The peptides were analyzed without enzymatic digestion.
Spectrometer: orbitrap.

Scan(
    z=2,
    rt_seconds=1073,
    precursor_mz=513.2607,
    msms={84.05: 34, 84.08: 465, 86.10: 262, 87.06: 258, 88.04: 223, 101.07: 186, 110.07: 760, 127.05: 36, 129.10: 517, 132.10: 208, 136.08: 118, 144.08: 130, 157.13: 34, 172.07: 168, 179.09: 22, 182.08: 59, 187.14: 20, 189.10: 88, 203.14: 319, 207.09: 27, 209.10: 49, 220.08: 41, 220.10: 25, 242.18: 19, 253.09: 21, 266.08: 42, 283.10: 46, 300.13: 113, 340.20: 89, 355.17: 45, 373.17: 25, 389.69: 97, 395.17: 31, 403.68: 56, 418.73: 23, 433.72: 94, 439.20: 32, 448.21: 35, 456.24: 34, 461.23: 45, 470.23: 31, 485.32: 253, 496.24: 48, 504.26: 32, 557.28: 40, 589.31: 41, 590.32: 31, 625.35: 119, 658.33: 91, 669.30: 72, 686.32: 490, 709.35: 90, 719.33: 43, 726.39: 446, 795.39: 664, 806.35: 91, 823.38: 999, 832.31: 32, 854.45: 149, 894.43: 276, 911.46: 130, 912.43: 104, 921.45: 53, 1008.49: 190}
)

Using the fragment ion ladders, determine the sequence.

Precursor m/z 513.2607, charge 2+, neutral mass 1024.507 Da.

y series | from C-terminus | start H2O + H+ (19.018):
y1 132.10: +113.08 = L/I
y2 203.14: +71.04 = A
y3 340.20: +137.06 = H
y5 625.35: +285.15 = possibly E + R, or V + W
y6 726.39: +101.04 = T
y7 854.45: +128.06 = Q
y8 911.46: +57.01 = G
Gap between the last y ion and the whole peptide (MH+): 114.05 = N

b ladder (N-terminus first), start = proton (1.007):
b2 172.07: +171.06 = possibly G + N
b3 300.13: +128.06 = Q
b5 557.28: +257.15 = possibly E + K, or R + T
b6 686.32: +129.04 = E
b7 823.38: +137.06 = H
b8 894.43: +71.05 = A
From the end of the b ladder to the whole peptide (MH+, less water): 113.07 = L/I

Given the precursor mass, the b ion at 557.28 and the y ion at 625.35 break bonds that are 156.11 apart: R

With a calculated mass of 1024.505 Da, NGQTREHAL is the matched peptide. The mass differences alone cannot distinguish L from I.

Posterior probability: 99%
Ion assignments: 132.10 [y1 +L], 203.14 [y2 +A], 340.20 [y3 +H], 625.35 [y5 +RE], 726.39 [y6 +T], 854.45 [y7 +Q], 911.46 [y8 +G], 456.24 [y8^2], 172.07 [b2 +NG], 300.13 [b3 +Q], 557.28 [b5 +TR], 686.32 [b6 +E], 823.38 [b7 +H], 894.43 [b8 +A], 418.73 [y7-18^2], 283.10 [b3-17], 669.30 [b6-17], 806.35 [b7-17], 403.68 [b7-17^2], 439.20 [b8-17^2], 87.06 [a1], 144.08 [a2], 658.33 [a6], 795.39 [a7], 504.26 [prec-18^2], 209.10 [int HA], 84.05 [imm. E-18], 86.10 [imm. L/I], 101.07 [imm. Q], 110.07 [imm. H]